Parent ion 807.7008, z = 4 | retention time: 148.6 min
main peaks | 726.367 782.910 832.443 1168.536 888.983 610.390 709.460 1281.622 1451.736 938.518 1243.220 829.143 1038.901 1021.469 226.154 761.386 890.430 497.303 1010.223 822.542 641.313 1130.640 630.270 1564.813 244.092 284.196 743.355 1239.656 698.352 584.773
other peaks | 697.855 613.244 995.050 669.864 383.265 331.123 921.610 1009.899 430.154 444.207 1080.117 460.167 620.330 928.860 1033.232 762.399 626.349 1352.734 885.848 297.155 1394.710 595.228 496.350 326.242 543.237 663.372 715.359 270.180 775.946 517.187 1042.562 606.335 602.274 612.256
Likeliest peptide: ISNEEGIPKTGLLVLVLGIIFMEGNRASEK
Est. probability: 99%
PTMs: none
Intensity explained: 82%
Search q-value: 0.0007
Protein match: MAGE family member A13 (Magea13, Q99PA7)
Position in protein: 165-194
Neutral mass: 3226.774 Da
Residues whose order the peaks leave open: S2-E4, P8-K9, G11-L12, G24-K30
Peak identities: 226.154 (PK internal); 244.092 (NE internal); 270.180 (VLG internal); 284.196 (GLL internal); 297.155 (b(3)-H2O); 326.242 (LLV internal); 331.123 (SNE internal); 383.265 (GLLV internal); 430.154 (NEEG internal); 444.207 (b(4)); 460.167 (SNEE internal); 497.303 (PKTGL internal); 584.773 (y(10)^2+); 602.274 (a(6)); 610.390 (PKTGLL internal); 612.256 (b(6)-H2O); 613.244 (b(6)-NH3); 620.330 (b(12)^2+); 630.270 (b(6)); 641.313 (y(11)^2+); 697.855 (y(12)^2+); 698.352 (y(12)^2+ 13C); 715.359 (a(7)); 726.367 (y(13)^2+); 743.355 (b(7)); 761.386 (y(7)); 782.910 (y(14)^2+); 829.143 (y(23)^3+); 832.443 (y(15)^2+); 885.848 (y(25)^3+); 888.983 (y(16)^2+); 890.430 (y(8)); 928.860 (y(26)^3+); 938.518 (y(17)^2+); 1021.469 (y(9)); 1038.901 (y(29)^3+); 1080.117 (y(20)^2+); 1130.640 (y(21)^2+); 1168.536 (y(10)); 1239.656 (b(12)); 1243.220 (y(23)^2+); 1281.622 (y(11)); 1352.734 (b(13)); 1394.710 (y(12)); 1451.736 (y(13)); 1564.813 (y(14))

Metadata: The specimen is from Mus musculus. Biotin 50 µM 30 min labeling; SDS lysis, acetone precipitation, urea denaturation, reduction/alkylation, trypsin digestion, streptavidin bead enrichment of biotinylated peptides; nano-LC C18 120 min gradient, Q Exactive Plus, top-15 HCD DDA. Recorded for this sample: strain: Neuro2a; material: cells; genotype: Pdzd8-V5-TurboID knock-in; treatment: biotin; dose: 50 µM; time: 30 min; medium: DMEM complete; extract: streptavidin-enriched biotinylated peptides. The peptides result from digestion with trypsin.